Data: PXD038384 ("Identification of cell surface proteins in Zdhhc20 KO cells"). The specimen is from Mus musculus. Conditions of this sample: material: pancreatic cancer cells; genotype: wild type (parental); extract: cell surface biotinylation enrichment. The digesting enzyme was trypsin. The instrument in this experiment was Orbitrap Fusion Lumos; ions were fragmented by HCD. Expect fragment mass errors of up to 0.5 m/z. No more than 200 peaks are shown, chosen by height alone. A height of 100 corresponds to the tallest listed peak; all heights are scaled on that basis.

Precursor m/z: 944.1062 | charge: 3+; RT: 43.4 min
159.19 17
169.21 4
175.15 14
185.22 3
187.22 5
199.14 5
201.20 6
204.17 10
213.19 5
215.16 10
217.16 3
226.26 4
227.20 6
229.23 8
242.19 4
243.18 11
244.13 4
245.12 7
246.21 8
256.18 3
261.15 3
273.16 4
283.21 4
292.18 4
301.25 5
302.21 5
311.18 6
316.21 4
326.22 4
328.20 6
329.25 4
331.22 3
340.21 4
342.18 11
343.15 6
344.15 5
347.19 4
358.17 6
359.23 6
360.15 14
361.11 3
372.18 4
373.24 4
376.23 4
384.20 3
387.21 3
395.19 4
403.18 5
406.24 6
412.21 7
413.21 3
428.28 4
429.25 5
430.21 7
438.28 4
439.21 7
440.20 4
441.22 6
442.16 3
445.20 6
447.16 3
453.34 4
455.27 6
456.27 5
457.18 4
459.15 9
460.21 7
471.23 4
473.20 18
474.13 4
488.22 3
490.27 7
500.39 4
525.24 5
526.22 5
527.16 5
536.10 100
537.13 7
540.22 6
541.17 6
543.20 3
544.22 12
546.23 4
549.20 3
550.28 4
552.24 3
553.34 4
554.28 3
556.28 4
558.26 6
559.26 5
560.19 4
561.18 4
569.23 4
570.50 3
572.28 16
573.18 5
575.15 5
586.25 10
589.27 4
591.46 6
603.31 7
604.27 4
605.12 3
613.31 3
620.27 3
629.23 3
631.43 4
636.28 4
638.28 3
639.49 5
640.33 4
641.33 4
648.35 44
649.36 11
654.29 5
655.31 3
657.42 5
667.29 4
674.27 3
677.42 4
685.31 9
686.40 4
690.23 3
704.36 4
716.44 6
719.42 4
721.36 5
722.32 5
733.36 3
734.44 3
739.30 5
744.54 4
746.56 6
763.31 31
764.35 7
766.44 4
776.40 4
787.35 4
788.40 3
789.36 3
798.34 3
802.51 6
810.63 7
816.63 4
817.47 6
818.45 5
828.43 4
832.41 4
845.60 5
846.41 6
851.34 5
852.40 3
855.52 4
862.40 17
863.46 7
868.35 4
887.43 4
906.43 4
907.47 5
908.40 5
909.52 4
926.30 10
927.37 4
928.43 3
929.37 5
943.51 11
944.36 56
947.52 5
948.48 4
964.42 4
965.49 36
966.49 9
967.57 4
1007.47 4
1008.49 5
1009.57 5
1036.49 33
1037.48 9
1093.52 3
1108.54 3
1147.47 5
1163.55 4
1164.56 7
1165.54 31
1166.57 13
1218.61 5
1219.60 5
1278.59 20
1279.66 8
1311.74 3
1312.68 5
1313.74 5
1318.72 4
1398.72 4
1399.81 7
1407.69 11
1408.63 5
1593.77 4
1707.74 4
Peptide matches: {"VDEDLIFYQNWELEACVDGTMLAR": 0.99}
Theoretical neutral mass: 2829.2990 Da; Explained intensity: 33%; Protein match: Mesothelin (Msln, Q61468); Residues whose order the peaks leave open: V1-D2, E3-D4, Y8-Q9, G19-T20, M21-L22
Peak identities:
imm W: 159.19
y1: 175.15
b2: 215.16
y2: 246.21
y3-NH3: 342.18
b4: 459.15
y4-NH3: 473.20
y4-NH3 M+1: 474.13
y4: 490.27
a5: 544.22
b5: 572.28
b5 M+1: 573.18
y6: 648.35
y6 M+1: 649.36
b6: 685.31
b6 M+1: 686.40
y7: 763.31
y7 M+1: 764.35
b7: 832.41
y8: 862.40
y8 M+1: 863.46
y9: 965.49
y9 M+1: 966.49
y10: 1036.49
y10 M+1: 1037.48
y11: 1165.54
y11 M+1: 1166.57
b10-H2O: 1219.60
y12: 1278.59
y12 M+1: 1279.66
y13: 1407.69
y13 M+1: 1408.63
y14: 1593.77
y15: 1707.74